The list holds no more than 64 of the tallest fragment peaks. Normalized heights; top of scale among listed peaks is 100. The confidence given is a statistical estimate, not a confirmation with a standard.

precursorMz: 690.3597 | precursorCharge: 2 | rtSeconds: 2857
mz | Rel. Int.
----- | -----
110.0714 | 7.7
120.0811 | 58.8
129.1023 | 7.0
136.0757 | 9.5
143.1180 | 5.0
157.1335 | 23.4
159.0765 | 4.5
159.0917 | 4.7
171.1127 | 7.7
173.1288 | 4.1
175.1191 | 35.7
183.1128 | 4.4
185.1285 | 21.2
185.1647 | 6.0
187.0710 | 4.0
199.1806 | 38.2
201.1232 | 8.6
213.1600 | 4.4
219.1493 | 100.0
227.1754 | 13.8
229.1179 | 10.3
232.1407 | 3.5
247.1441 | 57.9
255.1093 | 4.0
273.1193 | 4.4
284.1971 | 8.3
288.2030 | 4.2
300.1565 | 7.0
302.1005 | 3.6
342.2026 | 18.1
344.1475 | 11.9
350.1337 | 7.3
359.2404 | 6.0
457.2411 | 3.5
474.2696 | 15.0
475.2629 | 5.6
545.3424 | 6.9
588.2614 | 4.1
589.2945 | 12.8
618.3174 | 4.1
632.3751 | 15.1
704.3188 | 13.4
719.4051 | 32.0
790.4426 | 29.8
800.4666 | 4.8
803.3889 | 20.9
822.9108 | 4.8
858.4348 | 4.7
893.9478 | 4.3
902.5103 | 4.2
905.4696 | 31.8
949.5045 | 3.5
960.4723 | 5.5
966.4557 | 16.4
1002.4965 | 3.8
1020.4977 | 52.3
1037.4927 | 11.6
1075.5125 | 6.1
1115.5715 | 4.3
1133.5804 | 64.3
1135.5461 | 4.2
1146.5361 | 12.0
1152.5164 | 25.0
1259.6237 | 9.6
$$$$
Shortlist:
1) FVLDDASSSVAIR (99%)
Chemical formula: C60H98N16O21
Error: -3.2 ppm
Matched intensity: 65%
Bonds covered: 10 of 12
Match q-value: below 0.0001
Measured neutral mass: 1378.705 Da
Order not fixed by the main ion series: F1-V2, S9-V10
Marked peaks:
  175.1191 y1+
  288.2030 y2+
  359.2404 y3+
  545.3424 y5+
  632.3751 y6+
  719.4051 y7+
  790.4426 y8+
  905.4696 y9+
  1020.4977 y10+
  1133.5804 y11+
  247.1441 b2+
  1115.5715 y11-H2O+
  457.2411 b4-H2O+
  219.1493 a2+
  143.1180 int. VA-CO
  157.1335 int. AI-CO
  159.0765 int. AS
  171.1127 int. VA
  185.1285 int. AI
  185.1647 int. VL-CO
  187.0710 int. DA
  201.1232 int. LD-CO
  213.1600 int. VL
  229.1179 int. LD
  284.1971 int. VAI
  302.1005 int. DDA
  344.1475 int. LDD
  120.0811 imm F

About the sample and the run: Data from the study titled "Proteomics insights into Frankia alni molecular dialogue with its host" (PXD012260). The origin of the sample is Frankia alni ACN14a. Sample details: strain: ACN14a. Cleavage enzyme: trypsin. Acquired on Q Exactive.